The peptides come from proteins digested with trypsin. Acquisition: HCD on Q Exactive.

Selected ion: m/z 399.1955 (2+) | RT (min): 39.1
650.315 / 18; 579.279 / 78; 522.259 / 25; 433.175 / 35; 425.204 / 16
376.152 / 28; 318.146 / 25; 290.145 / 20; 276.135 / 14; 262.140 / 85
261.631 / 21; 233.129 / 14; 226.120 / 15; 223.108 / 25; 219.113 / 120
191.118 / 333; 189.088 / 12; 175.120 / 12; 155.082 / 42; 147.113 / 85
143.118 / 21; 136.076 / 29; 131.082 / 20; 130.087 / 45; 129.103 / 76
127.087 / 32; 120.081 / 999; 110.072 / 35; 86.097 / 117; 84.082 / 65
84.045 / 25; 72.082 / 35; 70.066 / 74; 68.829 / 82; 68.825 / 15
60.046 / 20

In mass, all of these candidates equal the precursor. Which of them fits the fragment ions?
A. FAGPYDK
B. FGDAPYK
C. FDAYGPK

Pick A, FAGPYDK. Matching b and y ions: 10 for A, 2 for B and 2 for C.

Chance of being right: 99%
Peak annotations: 147.113: y1, 262.140: y2, 425.204: y3, 522.259: y4, 261.631: y4++, 579.279: y5, 290.145: y5++, 650.315: y6, 219.113: b2, 276.135: b3, 129.103: y1-H2O, 130.087: y1-NH3, 191.118: a2, 127.087: int. GP-CO, 155.082: int. GP, 226.120: int. AGP, 318.146: int. GPY, 376.152: int. PYD, 433.175: int. GPYD, 70.066: imm(P), 84.082: imm(K-NH3), 120.081: imm(F), 136.076: imm(Y)